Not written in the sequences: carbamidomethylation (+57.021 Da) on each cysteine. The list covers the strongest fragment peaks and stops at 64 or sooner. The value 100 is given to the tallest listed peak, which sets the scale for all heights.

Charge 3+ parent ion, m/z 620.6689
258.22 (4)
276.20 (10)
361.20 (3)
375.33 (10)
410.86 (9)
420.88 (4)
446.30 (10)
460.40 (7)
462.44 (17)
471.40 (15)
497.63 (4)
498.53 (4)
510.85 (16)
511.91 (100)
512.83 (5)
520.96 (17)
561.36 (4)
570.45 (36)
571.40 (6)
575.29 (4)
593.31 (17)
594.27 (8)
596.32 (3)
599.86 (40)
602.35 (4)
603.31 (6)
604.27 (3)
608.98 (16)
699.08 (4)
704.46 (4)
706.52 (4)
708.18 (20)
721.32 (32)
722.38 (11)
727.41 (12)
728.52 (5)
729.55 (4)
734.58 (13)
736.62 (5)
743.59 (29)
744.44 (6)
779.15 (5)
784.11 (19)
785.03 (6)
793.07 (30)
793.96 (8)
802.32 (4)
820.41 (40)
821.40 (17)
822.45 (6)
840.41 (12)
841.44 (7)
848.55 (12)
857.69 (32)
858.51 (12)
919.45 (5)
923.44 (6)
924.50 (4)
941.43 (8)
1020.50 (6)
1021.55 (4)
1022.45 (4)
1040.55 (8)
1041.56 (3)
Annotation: y2-18 = 258.22, y2 = 276.20, y6^2 = 361.20, y3 = 375.33, y7^2 = 410.86, b7^2 = 420.88, y4 = 446.30, y8^2 = 460.40, b8-18^2 = 462.44, b8^2 = 471.40, y9^2 = 510.85, b9-18^2 = 511.91, b9^2 = 520.96, b10^2 = 570.45, y5-18 = 575.29, y5 = 593.31, y5 isotope = 594.27, b5-18 = 596.32, b12^2 = 708.18, y6 = 721.32, y6 isotope = 722.38, b6 = 727.41, b6 isotope = 728.52, b13-18^2 = 734.58, b13^2 = 743.59, b14-18^2 = 784.11, b14^2 = 793.07, y7 = 820.41, y7 isotope = 821.40, b7 = 840.41, b7 isotope = 841.44, b15-18^2 = 848.55, b15^2 = 857.69, y8 = 919.45, b8 = 941.43, y9 = 1020.50, y9 isotope = 1021.55, b9 = 1040.55, b9 isotope = 1041.56
Putative peptide: HIFSELLTVVQM(ox)AVEK
Certainty: confident
Modified residues: oxidation on M12; Chemical formula: C84H138N20O25S; Backbone bonds with an ion: 10 of 15; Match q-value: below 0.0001; Precursor neutral mass: 1858.985 Da; Residues the ladder does not order: H1-L6

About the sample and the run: Source species: Magallana gigas. Sample details: material: gill mitochondria; extract: phosphoprotein-enriched mitochondrial proteins. The proteins underwent trypsin digestion. The fragment scans are low resolution (about ±0.5 m/z).